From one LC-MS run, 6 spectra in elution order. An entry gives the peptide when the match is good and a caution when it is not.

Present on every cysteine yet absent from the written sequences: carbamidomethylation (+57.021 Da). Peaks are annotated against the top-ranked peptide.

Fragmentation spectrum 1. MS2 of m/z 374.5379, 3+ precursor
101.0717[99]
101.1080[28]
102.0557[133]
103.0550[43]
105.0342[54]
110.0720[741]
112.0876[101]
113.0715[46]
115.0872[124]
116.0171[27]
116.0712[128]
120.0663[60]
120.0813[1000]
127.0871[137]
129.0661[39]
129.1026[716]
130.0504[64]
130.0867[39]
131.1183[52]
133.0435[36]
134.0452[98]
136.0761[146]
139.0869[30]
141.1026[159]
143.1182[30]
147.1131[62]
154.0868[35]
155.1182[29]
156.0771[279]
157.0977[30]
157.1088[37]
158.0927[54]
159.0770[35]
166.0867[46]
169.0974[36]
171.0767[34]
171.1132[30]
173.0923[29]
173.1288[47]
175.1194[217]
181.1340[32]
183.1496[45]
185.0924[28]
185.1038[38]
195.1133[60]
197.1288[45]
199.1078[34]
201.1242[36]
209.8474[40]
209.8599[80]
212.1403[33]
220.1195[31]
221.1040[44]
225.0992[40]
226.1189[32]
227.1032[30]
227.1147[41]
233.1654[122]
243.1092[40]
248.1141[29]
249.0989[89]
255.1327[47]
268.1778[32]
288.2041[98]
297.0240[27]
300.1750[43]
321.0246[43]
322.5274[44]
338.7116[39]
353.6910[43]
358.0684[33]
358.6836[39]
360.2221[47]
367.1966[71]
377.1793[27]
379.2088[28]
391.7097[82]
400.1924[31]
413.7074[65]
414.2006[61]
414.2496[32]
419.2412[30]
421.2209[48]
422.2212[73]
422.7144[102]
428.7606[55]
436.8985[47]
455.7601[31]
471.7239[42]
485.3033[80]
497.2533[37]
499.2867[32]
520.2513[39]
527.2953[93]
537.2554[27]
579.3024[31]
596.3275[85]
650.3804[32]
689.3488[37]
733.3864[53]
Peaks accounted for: 156.0771: y1 +H, 497.2533: y4 +RAN, 596.3275: y5 +V, 733.3864: y6 +H, 367.1966: y6++, 579.3024: y5-NH3, 358.6836: y6-NH3++, 422.7144: y7-NH3++, 255.1327: b4-NH3++, 233.1654: a2, 379.2088: int(LQH), 101.0717: imm(Q), 110.0720: imm(H), 112.0876: imm(R-NH3), 120.0813: imm(F)
ID: FLQHVRANH (60%); alternatively another sequence or form (40%)
Precursor neutral mass: 1120.592 Da

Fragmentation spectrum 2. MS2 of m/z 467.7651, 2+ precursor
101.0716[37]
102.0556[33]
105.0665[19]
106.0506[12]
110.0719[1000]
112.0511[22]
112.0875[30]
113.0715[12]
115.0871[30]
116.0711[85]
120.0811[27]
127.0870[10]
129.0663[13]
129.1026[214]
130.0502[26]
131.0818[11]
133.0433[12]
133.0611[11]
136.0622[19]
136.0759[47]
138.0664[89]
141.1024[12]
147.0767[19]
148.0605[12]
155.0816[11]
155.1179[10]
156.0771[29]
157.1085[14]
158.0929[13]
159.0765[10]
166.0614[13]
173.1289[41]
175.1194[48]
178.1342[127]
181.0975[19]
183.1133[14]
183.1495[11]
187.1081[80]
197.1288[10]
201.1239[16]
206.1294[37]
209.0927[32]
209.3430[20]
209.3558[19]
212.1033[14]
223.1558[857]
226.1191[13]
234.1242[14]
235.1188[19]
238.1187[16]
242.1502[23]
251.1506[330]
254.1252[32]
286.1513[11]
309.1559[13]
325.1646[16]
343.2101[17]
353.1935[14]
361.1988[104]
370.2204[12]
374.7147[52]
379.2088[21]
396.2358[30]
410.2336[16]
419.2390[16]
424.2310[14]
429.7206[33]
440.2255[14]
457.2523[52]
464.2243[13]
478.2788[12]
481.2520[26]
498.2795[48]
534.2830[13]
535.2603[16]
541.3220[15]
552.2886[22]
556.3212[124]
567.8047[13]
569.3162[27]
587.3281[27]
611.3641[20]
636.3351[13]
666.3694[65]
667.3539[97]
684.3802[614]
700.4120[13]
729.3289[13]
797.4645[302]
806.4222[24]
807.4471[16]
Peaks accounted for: 116.0711: y1 +P, 187.1081: y2 +A, 343.2101: y3 +R, 457.2523: y4 +N, 556.3212: y5 +V, 684.3802: y6 +Q, 797.4645: y7 +I, 251.1506: b2 +HI, 379.2088: b3 +Q, 478.2788: b4 +V, 374.7147: b6++ +NR, 410.2336: b7++ +A, 440.2255: y4-NH3, 667.3539: y6-NH3, 361.1988: b3-H2O, 223.1558: a2, 242.1502: int(IQ), 370.2204: int(VNR), 498.2795: int(QVNR), 101.0716: imm(Q), 110.0719: imm(H), 112.0875: imm(R-NH3)
ID: HIQVNRAP (99%)
Modified residues: none
Bonds covered: 7 of 7
Precursor neutral mass: 933.516 Da
Termini: one end was not made by the enzyme
Order taken from the database: none

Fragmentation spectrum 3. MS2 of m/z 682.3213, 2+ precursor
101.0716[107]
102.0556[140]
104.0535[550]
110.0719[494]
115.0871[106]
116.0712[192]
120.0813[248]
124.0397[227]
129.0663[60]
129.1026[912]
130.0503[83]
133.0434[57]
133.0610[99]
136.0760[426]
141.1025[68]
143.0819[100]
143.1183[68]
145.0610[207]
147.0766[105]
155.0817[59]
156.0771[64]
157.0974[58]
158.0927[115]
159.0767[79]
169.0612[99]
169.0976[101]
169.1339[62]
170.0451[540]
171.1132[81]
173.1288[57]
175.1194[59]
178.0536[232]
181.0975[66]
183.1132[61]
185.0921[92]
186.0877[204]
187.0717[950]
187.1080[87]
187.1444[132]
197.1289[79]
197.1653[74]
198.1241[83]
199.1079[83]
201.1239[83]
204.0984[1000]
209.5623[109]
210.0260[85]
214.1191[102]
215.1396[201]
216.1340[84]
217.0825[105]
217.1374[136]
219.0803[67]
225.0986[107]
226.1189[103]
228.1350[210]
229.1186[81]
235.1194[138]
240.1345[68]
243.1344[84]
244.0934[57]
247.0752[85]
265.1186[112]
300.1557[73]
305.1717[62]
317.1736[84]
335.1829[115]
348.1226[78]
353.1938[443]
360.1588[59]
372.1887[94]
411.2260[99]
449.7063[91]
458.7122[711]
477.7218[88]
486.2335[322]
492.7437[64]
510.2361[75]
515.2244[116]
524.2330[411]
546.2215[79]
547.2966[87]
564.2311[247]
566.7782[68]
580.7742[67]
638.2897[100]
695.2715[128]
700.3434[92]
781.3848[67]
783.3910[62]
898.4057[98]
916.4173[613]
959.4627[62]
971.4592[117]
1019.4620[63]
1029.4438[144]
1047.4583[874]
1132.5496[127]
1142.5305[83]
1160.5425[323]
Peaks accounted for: 204.0984: y2 +NA, 216.1340: b2 +KS, 353.1938: b3 +H, 700.3434: b6 +PSY, 916.4173: b8 +TD, 458.7122: b8++, 1047.4583: b9 +M, 524.2330: b9++, 1160.5425: b10 +I, 580.7742: b10++, 186.0877: y2-H2O, 187.0717: y2-NH3, 300.1557: y3-NH3, 546.2215: y5-NH3, 198.1241: b2-H2O, 199.1079: b2-NH3, 335.1829: b3-H2O, 898.4057: b8-H2O, 449.7063: b8-H2O++, 1029.4438: b9-H2O, 515.2244: b9-H2O++, 1142.5305: b10-H2O, 1019.4620: a9, 1132.5496: a10, 157.0974: int(PS-CO), 185.0921: int(PS), 217.0825: int(TD), 219.0803: int(DM-CO), 225.0986: int(SH), 228.1350: int(IN), 235.1194: int(HP), 247.0752: int(DM), 265.1186: int(YT), 348.1226: int(TDM), 360.1588: int(DMI), 564.2311: int(PSYTD), 695.2715: int(PSYTDM), 104.0535: imm(M), 110.0719: imm(H), 136.0760: imm(Y)
ID: KSHPSYTDMINA (99%)
Modified residues: none
Bonds covered: 6 of 11
Precursor neutral mass: 1362.628 Da
Termini: one end was not made by the enzyme
Order taken from the database: K1-S2, P4-Y6, T7-D8, N11-A12

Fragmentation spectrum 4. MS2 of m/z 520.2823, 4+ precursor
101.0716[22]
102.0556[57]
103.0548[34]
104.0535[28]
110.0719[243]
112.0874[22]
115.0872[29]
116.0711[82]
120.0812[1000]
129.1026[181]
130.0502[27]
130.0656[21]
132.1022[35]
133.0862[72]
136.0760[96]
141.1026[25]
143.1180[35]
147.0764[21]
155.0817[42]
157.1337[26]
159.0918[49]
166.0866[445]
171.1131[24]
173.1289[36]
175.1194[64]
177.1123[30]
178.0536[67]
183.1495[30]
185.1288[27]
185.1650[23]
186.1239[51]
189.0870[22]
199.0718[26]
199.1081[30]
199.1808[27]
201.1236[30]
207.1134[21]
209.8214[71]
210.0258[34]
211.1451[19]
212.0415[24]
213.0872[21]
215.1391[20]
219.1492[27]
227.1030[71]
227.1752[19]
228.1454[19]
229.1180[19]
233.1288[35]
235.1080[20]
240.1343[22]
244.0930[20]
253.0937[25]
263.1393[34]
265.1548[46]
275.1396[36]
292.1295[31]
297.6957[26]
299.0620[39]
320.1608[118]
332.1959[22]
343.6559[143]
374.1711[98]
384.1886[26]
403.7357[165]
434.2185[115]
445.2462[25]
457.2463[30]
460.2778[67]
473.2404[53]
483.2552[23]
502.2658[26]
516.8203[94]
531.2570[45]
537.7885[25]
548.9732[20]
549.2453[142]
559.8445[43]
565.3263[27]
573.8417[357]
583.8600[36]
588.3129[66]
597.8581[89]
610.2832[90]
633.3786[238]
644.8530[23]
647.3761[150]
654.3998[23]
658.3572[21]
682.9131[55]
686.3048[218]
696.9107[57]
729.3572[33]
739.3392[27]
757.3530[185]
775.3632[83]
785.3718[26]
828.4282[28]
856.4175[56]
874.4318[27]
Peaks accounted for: 175.1194: y1 +R, 434.2185: y3 +QM, 549.2453: y4 +D, 686.3048: y5 +H, 343.6559: y5++, 785.3718: y6 +V, 228.1454: b2 +RA, 297.6957: b5++ +PIR, 403.7357: b7++ +PD, 460.2778: b8++ +I, 516.8203: b9++ +L, 573.8417: b10++ +N, 647.3761: b11++ +F, 696.9107: b12++ +V, 548.9732: b14+++ +HD, 384.1886: y6-H2O++, 565.3263: b10-NH3++, 183.1495: int(PI-CO), 199.1808: int(IL-CO), 201.1236: int(DI-CO), 211.1451: int(PI), 213.0872: int(PD), 227.1752: int(IL), 229.1180: int(DI), 244.0930: int(DQ), 253.0937: int(HD), 101.0716: imm(Q), 104.0535: imm(M), 110.0719: imm(H), 112.0874: imm(R-NH3), 120.0812: imm(F)
ID: RAPIRPDILNFVHDQMR (99%)
Modified residues: none
Bonds covered: 11 of 16
Precursor neutral mass: 2077.100 Da
Termini: one end was not made by the enzyme
Order taken from the database: R1-A2, P3-R5, P6-D7, Q15-M16

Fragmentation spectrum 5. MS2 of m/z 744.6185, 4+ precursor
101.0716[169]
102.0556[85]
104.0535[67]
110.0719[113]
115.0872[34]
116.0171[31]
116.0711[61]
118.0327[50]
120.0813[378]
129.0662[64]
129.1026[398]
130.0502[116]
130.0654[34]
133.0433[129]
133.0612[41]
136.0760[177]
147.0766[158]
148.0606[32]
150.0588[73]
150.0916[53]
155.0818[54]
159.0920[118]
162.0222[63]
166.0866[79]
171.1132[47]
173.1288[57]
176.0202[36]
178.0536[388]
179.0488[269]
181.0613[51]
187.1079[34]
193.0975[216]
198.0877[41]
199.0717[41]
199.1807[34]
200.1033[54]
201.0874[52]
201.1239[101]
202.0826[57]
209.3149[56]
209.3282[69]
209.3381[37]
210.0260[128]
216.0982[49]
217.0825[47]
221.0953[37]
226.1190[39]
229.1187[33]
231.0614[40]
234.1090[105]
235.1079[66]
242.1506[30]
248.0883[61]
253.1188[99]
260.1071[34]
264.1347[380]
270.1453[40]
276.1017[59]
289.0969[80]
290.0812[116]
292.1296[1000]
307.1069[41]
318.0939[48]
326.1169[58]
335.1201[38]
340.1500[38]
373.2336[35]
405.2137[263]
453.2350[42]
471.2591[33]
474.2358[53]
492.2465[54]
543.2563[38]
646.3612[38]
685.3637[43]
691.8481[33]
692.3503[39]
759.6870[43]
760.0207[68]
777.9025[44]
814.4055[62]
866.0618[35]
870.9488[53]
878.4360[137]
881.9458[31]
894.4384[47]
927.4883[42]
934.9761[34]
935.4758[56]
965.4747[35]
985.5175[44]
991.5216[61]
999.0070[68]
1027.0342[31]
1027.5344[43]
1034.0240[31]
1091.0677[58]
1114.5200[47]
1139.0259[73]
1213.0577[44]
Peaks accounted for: 248.0883: y2 +ND, 335.1201: y3 +S, 471.2591: b10++, 870.9488: b18++, 927.4883: b19++ +L, 991.5216: b20++ +Q, 1027.0342: b21++ +A, 1091.0677: b22++ +Q, 231.0614: y2-NH3, 318.0939: y3-NH3, 101.0716: imm(Q), 102.0556: imm(E), 104.0535: imm(M), 1027.5344: b21++ 13C
ID: KAKAAEAEAAEATGRLGDLQAQMQSLSND selected as M+1 (55%); alternatively KAKAAEAEAAEATGRLGDLQAQMQ(deam)SLSND (30%); alternatively another sequence or form (15%)
Precursor neutral mass: 2974.445 Da (M+1 peak)

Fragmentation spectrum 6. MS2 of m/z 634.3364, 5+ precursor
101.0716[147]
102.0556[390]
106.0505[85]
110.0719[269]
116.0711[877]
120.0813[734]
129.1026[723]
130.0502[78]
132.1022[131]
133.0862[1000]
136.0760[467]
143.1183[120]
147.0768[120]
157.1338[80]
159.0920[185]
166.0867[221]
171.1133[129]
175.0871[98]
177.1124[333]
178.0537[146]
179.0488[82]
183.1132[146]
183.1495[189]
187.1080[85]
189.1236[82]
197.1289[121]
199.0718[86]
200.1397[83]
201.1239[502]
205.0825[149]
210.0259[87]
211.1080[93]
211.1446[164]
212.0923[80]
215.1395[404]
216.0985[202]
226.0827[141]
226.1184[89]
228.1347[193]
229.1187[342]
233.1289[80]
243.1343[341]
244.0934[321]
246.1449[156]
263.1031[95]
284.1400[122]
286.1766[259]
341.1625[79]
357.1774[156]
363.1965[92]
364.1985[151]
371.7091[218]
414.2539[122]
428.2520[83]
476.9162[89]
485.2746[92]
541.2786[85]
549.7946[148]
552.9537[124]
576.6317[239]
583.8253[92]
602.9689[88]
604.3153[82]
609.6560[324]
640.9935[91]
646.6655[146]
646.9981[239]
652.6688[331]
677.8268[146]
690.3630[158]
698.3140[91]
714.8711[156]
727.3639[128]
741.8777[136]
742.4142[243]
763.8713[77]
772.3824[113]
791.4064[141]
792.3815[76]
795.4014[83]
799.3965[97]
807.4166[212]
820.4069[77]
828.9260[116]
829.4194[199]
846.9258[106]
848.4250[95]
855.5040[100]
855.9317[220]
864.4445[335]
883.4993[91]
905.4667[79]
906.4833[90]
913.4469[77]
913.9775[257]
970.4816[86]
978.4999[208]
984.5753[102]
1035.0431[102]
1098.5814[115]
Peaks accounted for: 132.1022: y1 +L, 246.1449: y2 +N, 714.8711: y13++, 476.9162: y13+++, 772.3824: y14++ +D, 828.9260: y15++ +L, 552.9537: y15+++, 864.4445: y16++ +A, 576.6317: y16+++, 913.9775: y17++ +V, 609.6560: y17+++, 978.4999: y18++ +E, 652.6688: y18+++, 1035.0431: y19++ +L, 690.3630: y19+++, 129.1026: b2++ +KK, 742.4142: b6, 371.7091: b6++, 428.2520: b7++ +I, 485.2746: b8++ +N, 1098.5814: b9 +E, 549.7946: b9++, 228.1347: y2-H2O, 229.1187: y2-NH3, 763.8713: y14-NH3++, 820.4069: y15-NH3++, 855.9317: y16-NH3++, 905.4667: y17-NH3++, 363.1965: b6-NH3++, 541.2786: b9-NH3++, 357.1774: int(QDI), 101.0716: imm(Q), 102.0556: imm(E)
ID: KKLEQDINELEVALDNANRARAEGDKNL selected as M+1 (90%)
Modified residues: none
Bonds covered: 13 of 27
Precursor neutral mass: 3166.646 Da (M+1 peak)
Order taken from the database: L3-D6, N16-K26

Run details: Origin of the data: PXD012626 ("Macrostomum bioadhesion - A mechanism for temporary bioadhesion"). The sample was obtained from Macrostomum lignano. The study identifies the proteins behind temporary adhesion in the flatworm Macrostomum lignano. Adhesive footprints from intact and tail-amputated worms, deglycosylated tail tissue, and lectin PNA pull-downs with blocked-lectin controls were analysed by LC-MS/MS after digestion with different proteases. Experimental condition: strain: DV1; material: tail tissue; extract: deglycosylated. Cleaved with Lys-N. Run on Q Exactive, fragmented with HCD.